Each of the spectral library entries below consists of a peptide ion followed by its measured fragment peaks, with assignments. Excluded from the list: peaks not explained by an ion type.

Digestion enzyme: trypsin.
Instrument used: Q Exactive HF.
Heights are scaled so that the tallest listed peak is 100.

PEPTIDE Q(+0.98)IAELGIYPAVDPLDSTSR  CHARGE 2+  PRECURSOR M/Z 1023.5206
171.1123[3] [internal-LG]
175.1182[32] [y1+]
201.0863[13] [internal-AE]
215.1381[10] [a2+]
243.1329[6] [b2+]
296.1591[3] [b3-H2O+]
300.1537[3] [internal-ELG]
314.1696[18] [b3+]
443.2121[12] [b4+]
450.2285[17] [y4+]
595.3047[7] [b6-H2O+]
613.3168[24] [b6+]
726.4006[6] [b7+]
775.3917[71] [y7+]
890.4181[3] [y8+]
1157.5764[100] [y11+]
1320.6355[60] [y12+]
1490.7466[34] [y14+]
Reliability: very high, 98%